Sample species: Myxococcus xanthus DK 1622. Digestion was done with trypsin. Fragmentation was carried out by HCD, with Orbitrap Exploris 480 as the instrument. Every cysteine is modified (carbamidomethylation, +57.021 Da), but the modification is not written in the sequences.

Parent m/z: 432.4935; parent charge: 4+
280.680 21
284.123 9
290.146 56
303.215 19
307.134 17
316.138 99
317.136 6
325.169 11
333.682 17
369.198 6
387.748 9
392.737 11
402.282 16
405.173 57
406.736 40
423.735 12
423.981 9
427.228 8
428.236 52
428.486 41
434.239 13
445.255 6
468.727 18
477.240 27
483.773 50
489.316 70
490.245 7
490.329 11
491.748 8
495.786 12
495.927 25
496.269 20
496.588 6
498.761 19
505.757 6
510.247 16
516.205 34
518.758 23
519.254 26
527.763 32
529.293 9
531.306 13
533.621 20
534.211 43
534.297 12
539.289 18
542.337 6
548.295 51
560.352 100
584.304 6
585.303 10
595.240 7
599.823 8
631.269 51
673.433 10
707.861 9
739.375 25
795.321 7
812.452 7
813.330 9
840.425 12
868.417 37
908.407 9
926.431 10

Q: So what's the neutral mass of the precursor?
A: Computed: 1725.945 Da. Method: (m/z − 1.00728) × 4.

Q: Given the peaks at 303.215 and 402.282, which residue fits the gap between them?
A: The gap equals 99.067 and corresponds to valine (V), which has a residue mass of 99.068.

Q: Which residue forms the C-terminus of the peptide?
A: It is arginine (R).

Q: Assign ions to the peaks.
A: 560.352 = y5 | 489.316 = y4 | 428.236 = parent-NH3++++ | 428.486 = parent-NH3++++ iso1 | 527.763 = b10++ | 477.240 = b9++ | 519.254 = b10-NH3++ | 495.927 = y14+++ | 518.758 = b10-H2O++ | 280.680 = y5++ | 533.621 = y15+++ | 303.215 = y2 | 468.727 = b9-NH3++ | 333.682 = b6++ | 402.282 = y3 | 531.306 = y10++ | 495.786 = y9++ | 325.169 = b6-NH3++ | 673.433 = y6 | 387.748 = y7++ | 529.293 = b5 | 707.861 = y13++ | 599.823 = y11++ | 445.255 = y8++ | 584.304 = b11++ | 542.337 = y5-H2O | 369.198 = b7++

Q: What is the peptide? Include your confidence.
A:
1. KLASEHATDTIASVKR, probability 99%

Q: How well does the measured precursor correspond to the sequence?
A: Theory gives m/z 432.4916; the error is then +4.4 ppm.

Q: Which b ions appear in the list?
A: b5, b6, b7, b9, b10 and b11.

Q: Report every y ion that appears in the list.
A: y2, y3, y4, y5, y6, y7, y8, y9, y10, y11, y13, y14 and y15.